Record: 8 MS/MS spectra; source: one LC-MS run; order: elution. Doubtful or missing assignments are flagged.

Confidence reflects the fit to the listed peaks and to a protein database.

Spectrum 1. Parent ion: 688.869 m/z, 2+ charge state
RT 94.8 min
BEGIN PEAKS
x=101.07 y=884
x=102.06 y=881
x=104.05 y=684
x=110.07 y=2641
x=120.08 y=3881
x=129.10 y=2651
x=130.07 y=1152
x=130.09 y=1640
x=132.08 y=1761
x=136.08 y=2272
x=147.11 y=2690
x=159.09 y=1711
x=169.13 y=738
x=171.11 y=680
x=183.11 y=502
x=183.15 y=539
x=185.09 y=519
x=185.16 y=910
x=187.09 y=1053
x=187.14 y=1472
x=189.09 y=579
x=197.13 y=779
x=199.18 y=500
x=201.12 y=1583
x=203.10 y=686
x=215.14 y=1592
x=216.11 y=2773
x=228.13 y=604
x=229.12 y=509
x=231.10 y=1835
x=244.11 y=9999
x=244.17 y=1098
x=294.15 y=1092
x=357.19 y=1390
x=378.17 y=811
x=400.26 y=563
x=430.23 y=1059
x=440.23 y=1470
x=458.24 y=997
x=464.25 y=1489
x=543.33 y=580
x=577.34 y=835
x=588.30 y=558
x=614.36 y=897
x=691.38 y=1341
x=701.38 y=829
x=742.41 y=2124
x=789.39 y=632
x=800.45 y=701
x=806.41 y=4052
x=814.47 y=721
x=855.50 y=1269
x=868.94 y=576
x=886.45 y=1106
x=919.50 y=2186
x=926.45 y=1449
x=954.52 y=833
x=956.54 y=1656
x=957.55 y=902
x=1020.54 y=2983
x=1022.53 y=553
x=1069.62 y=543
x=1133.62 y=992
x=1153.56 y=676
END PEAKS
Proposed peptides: {"GWLTIN[Deamidated]NIGIM[Oxidation]K": "95%"}
Protein: Dynamin-1 (Dnm1, P39053)
Annotated peaks: b(2) at 244.11, y(7) at 806.41, y(9) at 1020.54, a(2) at 216.11, y(1) at 147.11, y(1)-H2O at 129.10, y(8) at 919.50, y(7)-CH4SO at 742.41, immonium W at 159.09, y(9)-CH4SO at 956.54, y(1)-NH3 at 130.09, internal-LT at 215.14, internal-IN[Deamidated]-CO at 201.12, y(4) at 464.25, internal-LT-CO at 187.14, b(4)-H2O at 440.23, b(3) at 357.19, y(6) at 691.38, y(8)-CH4SO at 855.50, y(2) at 294.15, b(4) at 458.24, y(10) at 1133.62, y(5) at 577.34, internal-LT-H2O at 197.13, immonium M at 104.05, internal-IG at 171.11, internal-NI at 228.13, y(4)-CH4SO at 400.26, y(10)-CH4SO at 1069.62, internal-IN[Deamidated] at 229.12

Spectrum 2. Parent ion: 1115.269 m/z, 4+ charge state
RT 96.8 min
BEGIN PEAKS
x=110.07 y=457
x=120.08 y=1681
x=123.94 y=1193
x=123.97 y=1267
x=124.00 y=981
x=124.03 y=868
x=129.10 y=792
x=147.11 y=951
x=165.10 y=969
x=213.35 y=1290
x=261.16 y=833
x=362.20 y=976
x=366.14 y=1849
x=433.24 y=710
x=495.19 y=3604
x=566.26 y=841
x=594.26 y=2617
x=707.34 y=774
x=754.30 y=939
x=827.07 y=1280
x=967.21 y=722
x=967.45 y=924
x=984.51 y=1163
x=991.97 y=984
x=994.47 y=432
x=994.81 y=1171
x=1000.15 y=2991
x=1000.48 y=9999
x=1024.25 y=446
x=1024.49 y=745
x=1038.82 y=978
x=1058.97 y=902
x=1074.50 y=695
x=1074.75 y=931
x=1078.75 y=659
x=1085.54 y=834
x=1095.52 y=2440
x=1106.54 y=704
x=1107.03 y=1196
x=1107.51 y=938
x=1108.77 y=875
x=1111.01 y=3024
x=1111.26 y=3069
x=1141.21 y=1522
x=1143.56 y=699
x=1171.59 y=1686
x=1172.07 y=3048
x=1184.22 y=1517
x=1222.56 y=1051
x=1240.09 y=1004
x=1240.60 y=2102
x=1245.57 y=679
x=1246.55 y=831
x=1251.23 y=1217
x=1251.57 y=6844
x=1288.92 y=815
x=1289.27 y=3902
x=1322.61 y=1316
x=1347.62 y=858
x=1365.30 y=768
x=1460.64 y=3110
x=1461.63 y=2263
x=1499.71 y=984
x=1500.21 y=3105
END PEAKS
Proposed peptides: {"FW[Dioxidation]EVISDEHGIDPTGTYHGDSDLQLERINVYYNEATGGK": "40%"}
Annotated peaks: y(27)+++ isotope at 1000.48, b(3) at 495.19, b(12) at 1460.64, y(27)++ isotope at 1500.21, prec-NH3++++ isotope at 1111.26, prec-NH3++++ at 1111.01, y(27)+++ at 1000.15, b(4) at 594.26, b(2) at 366.14, y(21)++ at 1171.59, immonium F at 120.08, y(22)+++ at 827.07, y(34)+++ at 1251.23, y(17)++ at 984.51, y(22)++ at 1240.09, y(27)++ at 1499.71, y(4) at 362.20, y(1) at 147.11, b(18)++ at 1058.97, a(4) at 566.26, y(19)++ at 1085.54, y(3) at 261.16, y(35)+++ at 1288.92, y(1)-H2O at 129.10, b(5) at 707.34, y(5) at 433.24, immonium H at 110.07

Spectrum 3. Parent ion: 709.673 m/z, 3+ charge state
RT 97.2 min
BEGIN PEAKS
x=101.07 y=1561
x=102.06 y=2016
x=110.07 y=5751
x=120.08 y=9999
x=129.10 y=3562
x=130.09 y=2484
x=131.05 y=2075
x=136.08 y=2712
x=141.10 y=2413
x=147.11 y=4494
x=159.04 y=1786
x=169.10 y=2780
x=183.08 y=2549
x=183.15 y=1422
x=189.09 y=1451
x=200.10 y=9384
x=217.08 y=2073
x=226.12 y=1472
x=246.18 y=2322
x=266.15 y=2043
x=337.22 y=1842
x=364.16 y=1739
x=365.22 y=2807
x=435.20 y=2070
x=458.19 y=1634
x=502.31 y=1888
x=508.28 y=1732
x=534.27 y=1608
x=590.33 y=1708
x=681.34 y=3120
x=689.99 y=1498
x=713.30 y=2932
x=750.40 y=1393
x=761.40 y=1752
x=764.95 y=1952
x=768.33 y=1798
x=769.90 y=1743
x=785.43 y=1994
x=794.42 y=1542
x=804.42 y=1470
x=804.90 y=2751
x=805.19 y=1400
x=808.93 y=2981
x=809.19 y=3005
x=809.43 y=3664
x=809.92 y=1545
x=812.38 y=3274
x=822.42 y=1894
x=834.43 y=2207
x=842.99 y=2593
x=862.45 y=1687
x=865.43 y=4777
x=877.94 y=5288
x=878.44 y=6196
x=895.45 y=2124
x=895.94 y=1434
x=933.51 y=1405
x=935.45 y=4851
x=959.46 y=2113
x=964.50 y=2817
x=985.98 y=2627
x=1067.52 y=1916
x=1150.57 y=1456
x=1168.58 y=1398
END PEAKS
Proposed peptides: {"PGSSEPSAVFTGDTLFVAGCGK": "99%"}
Protein: Hydroxyacylglutathione hydrolase, mitochondrial (Hagh, Q99KB8)
Annotated peaks: immonium F at 120.08, y(9)-NH3 at 878.44, y(1) at 147.11, y(1)-H2O at 129.10, b(9) at 812.38, y(7) at 681.34, b(8) at 713.30, y(1)-NH3 at 130.09, b(10) at 959.46, y(5) at 435.20, immonium E at 102.06, y(11) at 1067.52, y(4) at 364.16, b(5) at 458.19, y(6) at 534.27, y(8) at 794.42, y(12)-H2O at 1150.57, y(12) at 1168.58

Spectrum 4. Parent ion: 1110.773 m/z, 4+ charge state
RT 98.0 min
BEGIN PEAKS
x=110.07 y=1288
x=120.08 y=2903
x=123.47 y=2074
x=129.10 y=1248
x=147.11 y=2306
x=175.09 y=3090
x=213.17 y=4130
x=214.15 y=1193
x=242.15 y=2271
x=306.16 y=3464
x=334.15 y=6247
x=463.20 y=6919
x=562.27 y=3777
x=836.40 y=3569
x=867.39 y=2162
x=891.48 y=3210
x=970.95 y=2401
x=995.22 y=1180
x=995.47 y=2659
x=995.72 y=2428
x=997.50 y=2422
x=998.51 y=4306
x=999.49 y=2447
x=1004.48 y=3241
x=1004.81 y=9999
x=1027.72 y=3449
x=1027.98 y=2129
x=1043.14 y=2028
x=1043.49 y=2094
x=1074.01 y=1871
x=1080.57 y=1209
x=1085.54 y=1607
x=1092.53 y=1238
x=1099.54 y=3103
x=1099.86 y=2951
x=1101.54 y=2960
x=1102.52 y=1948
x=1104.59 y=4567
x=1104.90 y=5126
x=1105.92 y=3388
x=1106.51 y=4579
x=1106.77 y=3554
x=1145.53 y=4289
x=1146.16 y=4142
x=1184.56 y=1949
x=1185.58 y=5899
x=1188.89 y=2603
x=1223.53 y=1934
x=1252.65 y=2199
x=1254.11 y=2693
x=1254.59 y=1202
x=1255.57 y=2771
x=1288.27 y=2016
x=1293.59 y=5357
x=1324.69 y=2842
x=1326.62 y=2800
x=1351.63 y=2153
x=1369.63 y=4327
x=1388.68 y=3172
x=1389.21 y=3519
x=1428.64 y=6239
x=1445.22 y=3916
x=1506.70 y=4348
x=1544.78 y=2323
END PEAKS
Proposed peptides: {"FWEVISDEHGIDPTGSYHGDSDLQLERINVYYNEAAGN[Deamidated]K": "40%", "FWEVISDEHGIDPTGSYHGDSDLQLERINVYYN[Deamidated]EAAGNK": "35%", "FWEVISDEHGIDPTGSYHGDSDLQLERIN[Deamidated]VYYNEAAGNK": "10%"}
The site of the modification is ambiguous.
Protein: Tubulin beta-2A chain (Tubb2a, Q7TMM9)
Annotated peaks (best match): y(27)+++ at 1004.81, b(3) at 463.20, b(2) at 334.15, b(12) at 1428.64, y(21)++ at 1185.58, y(35)+++ at 1293.59, prec-NH3++++ at 1106.51, y(27)++ at 1506.70, y(37)+++ at 1369.63, y(17)++ at 998.51, y(31)+++ at 1145.53, b(4) at 562.27, y(22)+++ at 836.40, prec-NH3++++ isotope at 1106.77, a(2) at 306.16, y(19)++ at 1099.54, y(30)+++ at 1099.86, immonium F at 120.08, y(36)+++ at 1326.62, y(36)++++ isotope at 995.47, y(36)++++ 2nd isotope at 995.72, y(1) at 147.11, internal-LQ at 242.15, y(8) at 867.39, y(28)+++ at 1043.14, immonium H at 110.07, y(1)-H2O at 129.10, internal-LQ-CO at 214.15, y(36)++++ at 995.22

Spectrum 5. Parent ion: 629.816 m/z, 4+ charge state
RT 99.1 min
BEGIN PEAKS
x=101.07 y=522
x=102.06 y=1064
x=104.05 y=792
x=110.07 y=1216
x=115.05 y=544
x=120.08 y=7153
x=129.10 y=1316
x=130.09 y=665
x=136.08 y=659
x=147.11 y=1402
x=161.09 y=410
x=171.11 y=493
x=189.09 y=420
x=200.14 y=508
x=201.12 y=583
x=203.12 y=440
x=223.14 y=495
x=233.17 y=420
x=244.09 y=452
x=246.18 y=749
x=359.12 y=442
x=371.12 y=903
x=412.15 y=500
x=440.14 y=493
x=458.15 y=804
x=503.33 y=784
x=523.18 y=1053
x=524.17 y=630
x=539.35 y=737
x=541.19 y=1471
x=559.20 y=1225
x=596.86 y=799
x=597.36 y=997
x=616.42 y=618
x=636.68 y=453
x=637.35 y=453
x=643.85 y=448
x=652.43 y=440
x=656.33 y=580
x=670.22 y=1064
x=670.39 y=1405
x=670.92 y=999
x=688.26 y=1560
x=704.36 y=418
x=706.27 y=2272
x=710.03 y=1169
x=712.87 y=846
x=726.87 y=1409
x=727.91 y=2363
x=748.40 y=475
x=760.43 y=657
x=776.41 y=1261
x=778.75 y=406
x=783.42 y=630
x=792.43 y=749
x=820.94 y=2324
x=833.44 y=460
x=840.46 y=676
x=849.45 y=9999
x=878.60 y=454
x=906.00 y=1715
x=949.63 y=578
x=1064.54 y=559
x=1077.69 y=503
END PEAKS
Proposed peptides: {"STN[Ammonia-loss]GDTFLGGEDFDQALLRHIVK": "70%"}
Annotated peaks: y(15)++ at 849.45, immonium F at 120.08, y(12)++ at 727.91, y(14)++ at 820.94, b(7) at 706.27, y(16)++ at 906.00, b(7)-H2O at 688.26, b(6)-H2O at 541.19, y(11)++ at 670.39, y(1) at 147.11, y(1)-H2O at 129.10, b(6) at 559.20, immonium H at 110.07, immonium E at 102.06, y(10)++ isotope at 597.36, internal-TN[Ammonia-loss]GD at 371.12, b(5) at 458.15, y(10)++ at 596.86, y(13)++ at 792.43, y(2) at 246.18, y(9)++ at 539.35, y(15)-H2O++ at 840.46, y(1)-NH3 at 130.09, y(13)-H2O++ at 783.42, y(8) at 949.63, internal-GG at 115.05, immonium Q at 101.07, y(9) at 1077.69, b(5)-H2O at 440.14, internal-LG at 171.11, y(7) at 878.60, internal-DQ at 244.09, internal-GGED at 359.12, y(5) at 652.43, b(2) at 189.09, a(2) at 161.09

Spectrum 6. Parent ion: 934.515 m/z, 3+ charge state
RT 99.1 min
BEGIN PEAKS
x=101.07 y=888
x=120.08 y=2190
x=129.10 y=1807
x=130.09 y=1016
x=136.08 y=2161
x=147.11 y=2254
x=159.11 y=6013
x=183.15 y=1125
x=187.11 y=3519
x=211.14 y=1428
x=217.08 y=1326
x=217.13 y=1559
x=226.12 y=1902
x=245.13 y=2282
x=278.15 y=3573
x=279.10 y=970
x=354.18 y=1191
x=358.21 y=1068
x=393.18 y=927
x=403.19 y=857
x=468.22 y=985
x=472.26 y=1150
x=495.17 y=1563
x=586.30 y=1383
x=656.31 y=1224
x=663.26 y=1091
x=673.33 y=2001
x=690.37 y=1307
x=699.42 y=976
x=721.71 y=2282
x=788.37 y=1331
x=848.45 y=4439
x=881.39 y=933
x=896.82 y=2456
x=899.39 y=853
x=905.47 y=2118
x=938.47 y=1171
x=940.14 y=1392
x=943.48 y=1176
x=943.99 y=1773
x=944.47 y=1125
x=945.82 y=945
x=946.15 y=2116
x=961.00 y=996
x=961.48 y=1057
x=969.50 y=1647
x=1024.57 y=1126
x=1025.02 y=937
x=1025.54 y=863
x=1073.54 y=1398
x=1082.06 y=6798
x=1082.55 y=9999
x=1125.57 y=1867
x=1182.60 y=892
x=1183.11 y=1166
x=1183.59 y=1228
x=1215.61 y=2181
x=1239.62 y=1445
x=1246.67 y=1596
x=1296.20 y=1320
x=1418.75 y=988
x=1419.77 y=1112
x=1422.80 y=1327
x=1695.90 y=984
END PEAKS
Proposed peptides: {"IPVGPETLGRIMN[Deamidated]VIGEPIDERGPIK": "55%"}
Annotated peaks: y(25)+++ at 896.82, y(1) at 147.11, y(1)-H2O at 129.10, y(23)++ at 1246.67, b(2) at 211.14, y(13) at 1422.80, y(24)++ at 1296.20, b(13)++ at 690.37, y(9) at 1024.57, a(2) at 183.15, y(1)-NH3 at 130.09, y(6) at 699.42

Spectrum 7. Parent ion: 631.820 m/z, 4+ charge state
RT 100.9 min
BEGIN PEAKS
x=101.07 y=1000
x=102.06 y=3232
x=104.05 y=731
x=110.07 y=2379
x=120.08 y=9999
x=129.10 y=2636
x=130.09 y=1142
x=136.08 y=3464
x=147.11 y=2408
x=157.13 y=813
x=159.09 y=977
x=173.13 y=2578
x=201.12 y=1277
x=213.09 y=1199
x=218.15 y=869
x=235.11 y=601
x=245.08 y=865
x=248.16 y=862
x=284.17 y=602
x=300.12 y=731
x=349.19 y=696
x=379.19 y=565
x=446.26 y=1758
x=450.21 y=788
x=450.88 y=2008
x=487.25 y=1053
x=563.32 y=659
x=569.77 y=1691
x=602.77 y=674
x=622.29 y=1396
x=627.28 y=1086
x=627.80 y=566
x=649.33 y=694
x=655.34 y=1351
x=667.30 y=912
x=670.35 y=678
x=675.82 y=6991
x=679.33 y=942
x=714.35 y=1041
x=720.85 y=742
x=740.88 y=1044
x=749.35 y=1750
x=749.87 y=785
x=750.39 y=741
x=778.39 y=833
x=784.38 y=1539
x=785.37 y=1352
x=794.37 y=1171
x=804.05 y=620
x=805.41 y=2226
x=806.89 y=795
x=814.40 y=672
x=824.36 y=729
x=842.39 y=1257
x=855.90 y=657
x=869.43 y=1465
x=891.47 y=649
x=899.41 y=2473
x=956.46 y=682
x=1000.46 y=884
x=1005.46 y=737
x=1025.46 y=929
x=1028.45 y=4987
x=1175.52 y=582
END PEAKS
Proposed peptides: {"MLRFLESHLDDTEPYLLTMAK with an M+1 precursor": "80%"}
Annotated peaks: immonium F at 120.08, immonium Y at 136.08, immonium E at 102.06, y(1)-H2O at 129.10, y(1) at 147.11, immonium H at 110.07, b(13)-H2O++ at 785.37, b(3)++ at 201.12, b(13)++ at 794.37, y(1)-NH3 at 130.09, b(11)++ at 679.33, y(2) at 218.15, b(12)-H2O++ at 720.85, immonium M at 104.05, y(3) at 349.19, y(5) at 563.32

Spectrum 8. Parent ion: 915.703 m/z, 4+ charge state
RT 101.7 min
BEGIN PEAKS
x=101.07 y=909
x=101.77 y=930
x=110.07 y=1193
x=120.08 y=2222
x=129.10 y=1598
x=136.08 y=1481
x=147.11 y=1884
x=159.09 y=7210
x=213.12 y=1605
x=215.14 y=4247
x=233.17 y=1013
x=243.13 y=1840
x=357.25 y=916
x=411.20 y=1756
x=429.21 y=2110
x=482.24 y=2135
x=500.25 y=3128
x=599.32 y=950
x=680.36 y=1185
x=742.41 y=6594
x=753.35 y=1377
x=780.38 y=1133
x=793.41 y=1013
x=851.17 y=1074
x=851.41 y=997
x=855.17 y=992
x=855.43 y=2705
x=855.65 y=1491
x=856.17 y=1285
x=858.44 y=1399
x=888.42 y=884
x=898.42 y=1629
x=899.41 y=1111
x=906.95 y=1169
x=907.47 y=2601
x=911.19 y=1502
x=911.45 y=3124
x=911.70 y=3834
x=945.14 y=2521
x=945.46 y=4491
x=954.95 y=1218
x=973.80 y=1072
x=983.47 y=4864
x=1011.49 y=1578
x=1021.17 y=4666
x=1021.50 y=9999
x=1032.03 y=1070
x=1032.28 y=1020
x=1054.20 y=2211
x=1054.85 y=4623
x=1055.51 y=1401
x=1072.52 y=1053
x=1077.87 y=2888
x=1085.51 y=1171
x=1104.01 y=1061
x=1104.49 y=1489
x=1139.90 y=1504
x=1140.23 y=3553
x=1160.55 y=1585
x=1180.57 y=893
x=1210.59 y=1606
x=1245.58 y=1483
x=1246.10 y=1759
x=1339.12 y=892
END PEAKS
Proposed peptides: {"ELWAVLN[Deamidated]GWRQHFISFDSDRSGTVDPQELQK": "85%"}
Protein: Sorcin (Sri, Q6P069)
Annotated peaks: y(26)+++ isotope at 1021.50, immonium W at 159.09, y(6) at 742.41, y(25)+++ at 983.47, y(26)+++ at 1021.17, a(2) at 215.14, y(29)+++ isotope at 1140.23, b(4) at 500.25, y(16)++ at 911.45, y(28)+++ at 1077.87, y(29)++++ isotope at 855.43, y(24)+++ at 945.14, immonium F at 120.08, y(27)+++ at 1054.20, b(4)-H2O at 482.24, b(3) at 429.21, y(1) at 147.11, b(2) at 243.13, b(3)-H2O at 411.20, y(1)-H2O at 129.10, y(18)++ at 1011.49, y(29)+++ at 1139.90, prec-H2O++++ at 911.19, y(17)++ at 954.95, immonium H at 110.07, b(18)-H2O++ at 1085.51, y(14)++ at 780.38, y(29)++++ at 855.17, b(5) at 599.32, immonium Q at 101.07

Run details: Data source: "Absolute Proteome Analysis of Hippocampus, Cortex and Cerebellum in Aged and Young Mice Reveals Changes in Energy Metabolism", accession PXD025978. The sample under study is from Mus musculus. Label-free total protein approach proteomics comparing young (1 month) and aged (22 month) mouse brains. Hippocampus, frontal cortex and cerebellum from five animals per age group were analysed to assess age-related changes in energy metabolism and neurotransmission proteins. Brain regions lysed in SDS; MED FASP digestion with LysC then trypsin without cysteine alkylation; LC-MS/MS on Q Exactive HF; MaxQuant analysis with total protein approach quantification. Conditions of this sample: strain: C57BL/10J; extract: SDS lysate, MED FASP LysC and trypsin digest. The proteins were cleaved with trypsin. Precursors were fragmented using HCD; instrument: Q Exactive HF.